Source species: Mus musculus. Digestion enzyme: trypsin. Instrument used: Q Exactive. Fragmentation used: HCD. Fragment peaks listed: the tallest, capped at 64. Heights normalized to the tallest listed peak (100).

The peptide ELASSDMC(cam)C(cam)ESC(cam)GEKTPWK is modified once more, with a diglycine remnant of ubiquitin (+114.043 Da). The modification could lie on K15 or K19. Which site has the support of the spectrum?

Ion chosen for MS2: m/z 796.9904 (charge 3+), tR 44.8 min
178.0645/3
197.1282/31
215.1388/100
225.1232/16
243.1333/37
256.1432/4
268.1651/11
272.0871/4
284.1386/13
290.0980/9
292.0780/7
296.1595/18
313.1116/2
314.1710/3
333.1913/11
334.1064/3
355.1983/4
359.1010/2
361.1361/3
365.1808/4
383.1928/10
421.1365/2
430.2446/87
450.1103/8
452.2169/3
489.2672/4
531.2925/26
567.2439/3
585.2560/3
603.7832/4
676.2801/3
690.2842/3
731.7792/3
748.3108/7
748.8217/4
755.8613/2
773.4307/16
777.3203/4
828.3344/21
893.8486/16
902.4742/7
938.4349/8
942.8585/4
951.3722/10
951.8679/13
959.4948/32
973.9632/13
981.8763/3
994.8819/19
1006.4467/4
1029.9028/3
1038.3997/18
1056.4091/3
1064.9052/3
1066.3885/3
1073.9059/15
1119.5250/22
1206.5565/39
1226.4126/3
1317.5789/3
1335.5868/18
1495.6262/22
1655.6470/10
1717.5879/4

K15 accounts for y2 at 333.1913, y3 at 430.2446 and y4 at 531.2925, which K19 cannot do. K15 is the site: ELASSDMC(cam)C(cam)ESC(cam)GEK(gg)TPWK.

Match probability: 0.99
Ions assigned:
mz,ion
215.1388,a2
225.1232,b2-H2O
243.1333,b2
256.1432,int(PW-CO)
272.0871,int(SSD-H2O)
284.1386,int(PW)
290.0980,int(SSD)
292.0780,int(MC(cam))
296.1595,b3-H2O
314.1710,b3
333.1913,y2
334.1064,int(SDM)
361.1361,int(ASSD)
383.1928,b4-H2O
421.1365,int(SSDM)
430.2446,y3
450.1103,int(C(cam)C(cam)E)
531.2925,y4
585.2560,b6-H2O
603.7832,y9++
748.3108,y11++
773.4307,y5
828.3344,y12++
893.8486,y13++
902.4742,y6
942.8585,y14-NH3++
951.3722,y14++
951.8679,y14++ isotope
959.4948,y7
994.8819,y15++
1038.3997,y16++
1064.9052,y17-H2O++
1073.9059,y17++
1119.5250,y8
1206.5565,y9
1317.5789,y10-H2O
1335.5868,y10
1495.6262,y11
1655.6470,y12